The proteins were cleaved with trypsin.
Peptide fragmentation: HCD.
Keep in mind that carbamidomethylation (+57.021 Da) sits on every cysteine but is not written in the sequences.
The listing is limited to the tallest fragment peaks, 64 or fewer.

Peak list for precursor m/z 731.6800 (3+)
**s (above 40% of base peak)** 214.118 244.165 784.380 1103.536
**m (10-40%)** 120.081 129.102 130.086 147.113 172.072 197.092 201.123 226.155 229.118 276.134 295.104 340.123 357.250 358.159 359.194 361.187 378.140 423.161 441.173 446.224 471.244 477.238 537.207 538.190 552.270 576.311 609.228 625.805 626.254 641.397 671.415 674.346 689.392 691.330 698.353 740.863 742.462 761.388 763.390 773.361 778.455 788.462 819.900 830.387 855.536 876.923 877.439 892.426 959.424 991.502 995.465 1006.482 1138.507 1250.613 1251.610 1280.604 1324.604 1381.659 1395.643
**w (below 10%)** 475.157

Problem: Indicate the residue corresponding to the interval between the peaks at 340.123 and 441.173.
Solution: The difference is 101.050, which corresponds to threonine (T), residue mass 101.048.

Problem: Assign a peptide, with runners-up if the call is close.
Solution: {"(-17.03)-QGGNTNASVTDEEEHGNILPK": 0.90}

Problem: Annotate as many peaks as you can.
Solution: y(1) +K = 147.113, y(2) +P = 244.165, y(3) +L = 357.250, y(6) +GNI = 641.397, y(7) +H = 778.455, y(11) = 1280.604, y(12) +T = 1381.659, y(12)++ = 691.330, y(13)++ +V = 740.863, y(14)++ +S = 784.380, y(15)++ +A = 819.900, y(16)++ +N = 876.923, b(4) = 340.123, b(5) +T = 441.173, b(7) +NA = 626.254, y(1)-H2O = 129.102, y(1)-NH3 = 130.086, y(2)-H2O = 226.155, b(5)-H2O = 423.161, b(6)-H2O = 537.207, b(6)-NH3 = 538.190, b(7)-NH3 = 609.228, internal-ASVT = 359.194

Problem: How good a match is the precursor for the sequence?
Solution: Calculated m/z: 731.6733; error: +9.1 ppm.

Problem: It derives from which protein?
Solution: WD repeat-containing protein 53 (WDR53, Q7Z5U6), residues 298 to 318.

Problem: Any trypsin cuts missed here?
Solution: No, none.

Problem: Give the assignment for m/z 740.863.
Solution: At m/z 740.863: y(13)++, corresponding to the last 13 residues (VTDEEEHGNILPK), charge 2+.